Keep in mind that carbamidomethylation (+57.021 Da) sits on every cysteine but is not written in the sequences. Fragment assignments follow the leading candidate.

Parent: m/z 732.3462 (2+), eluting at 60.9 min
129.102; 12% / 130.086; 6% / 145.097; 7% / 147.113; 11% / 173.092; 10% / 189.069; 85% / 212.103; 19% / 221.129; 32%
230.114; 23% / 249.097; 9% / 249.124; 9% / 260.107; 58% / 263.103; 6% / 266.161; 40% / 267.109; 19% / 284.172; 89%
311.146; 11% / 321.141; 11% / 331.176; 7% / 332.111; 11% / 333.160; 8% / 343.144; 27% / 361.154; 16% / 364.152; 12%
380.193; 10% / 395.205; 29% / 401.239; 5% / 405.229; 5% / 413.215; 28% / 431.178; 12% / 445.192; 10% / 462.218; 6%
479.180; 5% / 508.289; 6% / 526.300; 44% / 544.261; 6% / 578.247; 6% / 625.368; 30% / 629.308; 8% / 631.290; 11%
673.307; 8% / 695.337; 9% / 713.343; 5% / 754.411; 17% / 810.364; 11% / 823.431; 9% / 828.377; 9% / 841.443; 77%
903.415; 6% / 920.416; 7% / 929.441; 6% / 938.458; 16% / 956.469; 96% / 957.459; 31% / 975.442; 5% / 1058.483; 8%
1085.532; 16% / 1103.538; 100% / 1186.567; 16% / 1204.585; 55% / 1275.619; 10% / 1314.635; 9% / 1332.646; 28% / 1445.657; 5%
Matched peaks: 147.113 (y1 +K), 284.172 (y2 +H), 413.215 (y3 +E), 526.300 (y4 +L), 625.368 (y5 +V), 754.411 (y6 +E), 841.443 (y7 +S), 956.469 (y8 +D), 1103.538 (y9 +F), 1204.585 (y10 +T), 1275.619 (y11 +A), 1332.646 (y12 +G), 189.069 (b2 +MG), 260.107 (b3 +A), 361.154 (b4 +T), 129.102 (y1-H2O), 130.086 (y1-NH3), 266.161 (y2-H2O), 395.205 (y3-H2O), 508.289 (y4-H2O), 823.431 (y7-H2O), 938.458 (y8-H2O), 1085.532 (y9-H2O), 1186.567 (y10-H2O), 629.308 (y11-H2O++), 1314.635 (y12-H2O), 343.144 (b4-H2O), 333.160 (a4), 145.097 (internal AT-CO), 173.092 (internal AT), 212.103 (internal GAT-H2O), 221.129 (internal TF-CO), 230.114 (internal GAT), 249.097 (internal EH-H2O), 249.124 (internal TF), 263.103 (internal FD), 267.109 (internal EH), 332.111 (internal DSE), 364.152 (internal TFD), 380.193 (internal LEH), 431.178 (internal DSEV), 479.180 (internal FDSE)
Possible sequences:
- MGATFDSEVLEHK [99%]
PTMs: none | Theoretical neutral mass: 1462.6762 Da | Precursor mass error: +1.1 ppm | Matched intensity: 86% | Cleavages seen: 12 of 12 | Source protein: Uncharacterized protein (g.19952, A0A1B6GMB1) | Precursor neutral mass: 1462.678 Da

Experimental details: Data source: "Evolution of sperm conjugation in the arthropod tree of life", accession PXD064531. Recorded for this sample: organism: Cuerna striata; material: spermatostyles (pooled from several males); extract: SDS-PAGE gel slice, in-gel tryptic digest; fraction: gel slice 2. enzyme=trypsin. Run on Orbitrap Fusion Lumos.